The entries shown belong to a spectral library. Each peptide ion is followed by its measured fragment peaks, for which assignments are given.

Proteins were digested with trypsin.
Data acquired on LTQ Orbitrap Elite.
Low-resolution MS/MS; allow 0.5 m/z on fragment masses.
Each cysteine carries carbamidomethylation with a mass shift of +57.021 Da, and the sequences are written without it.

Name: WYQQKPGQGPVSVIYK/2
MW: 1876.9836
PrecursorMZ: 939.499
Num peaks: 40
367.13 4
423.27 4 y3
478.19 7 b3
589.24 4 b4-NH3
606.30 9 b4
609.31 5 y5
641.33 11
642.35 11
643.38 5
644.36 4
692.16 7
734.37 6 b5
756.46 23
765.27 6
769.50 4
835.38 6
846.88 6
862.47 11 y8
907.64 7
916.62 4
920.88 7
922.09 8
930.06 10
998.60 4 b8-H2O
1016.52 6 b8
1036.72 4
1126.70 4 y11-H2O
1127.65 5 y11-NH3
1144.67 100 y11
1145.69 46 y11 M+1
1146.69 5
1234.62 8
1235.67 7
1270.66 4
1272.76 10 y12
1273.72 4 y12 M+1
1383.72 4 y13-NH3
1455.78 4 b13
1568.76 10 b14
1569.91 6 b14 M+1
Confidence in the match: 0.99